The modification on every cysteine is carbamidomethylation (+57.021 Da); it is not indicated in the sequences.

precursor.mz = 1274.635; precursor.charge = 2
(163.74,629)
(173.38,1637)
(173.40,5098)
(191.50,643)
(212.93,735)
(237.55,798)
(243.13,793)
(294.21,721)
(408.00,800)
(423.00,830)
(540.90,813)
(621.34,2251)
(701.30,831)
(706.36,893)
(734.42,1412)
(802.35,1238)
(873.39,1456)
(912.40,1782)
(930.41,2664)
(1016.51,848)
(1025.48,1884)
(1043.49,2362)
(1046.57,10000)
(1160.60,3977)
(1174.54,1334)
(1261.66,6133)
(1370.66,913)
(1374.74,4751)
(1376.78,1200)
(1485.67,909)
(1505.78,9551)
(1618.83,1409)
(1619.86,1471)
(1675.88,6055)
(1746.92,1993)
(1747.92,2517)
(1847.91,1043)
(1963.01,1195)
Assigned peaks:
ion	m/z
y5	621.34
y6 +L	734.42
y9 +PNT	1046.57
y10 +N	1160.60
y11 +T	1261.66
y12 +L	1374.74
y13 +M	1505.78
y14 +I	1618.83
y15 +G	1675.88
y16 +A	1746.92
y18 +DT	1963.01
b2 +EL	243.13
b6	701.30
b7 +T	802.35
b8 +A	873.39
b9 +G	930.41
b10 +I	1043.49
b11 +M	1174.54
b9-H2O	912.40
b10-H2O	1025.48
b13-H2O	1370.66
b14-NH3	1485.67
y16 isotope	1747.92
Proposed peptide: ELVDEDTAGIMLTNPNTLGLFER - very high, 99%
PTMs: none | Calculated monoisotopic mass: 2547.2527 Da | Cleavages seen: 13 of 22 | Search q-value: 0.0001 | Precursor neutral mass: 2547.255 Da | Residues the ladder does not order: E1-L2, V3-E5, P15-T17, G19-R23

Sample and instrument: Organism of origin: Ferrimicrobium acidiphilum DSM 19497. Sample details: run type: fraction series; strain: DSM 19497; material: cells; fraction: basic reverse phase fraction 11. For digestion, trypsin was used. Precursors were fragmented using HCD; instrument: Orbitrap Fusion.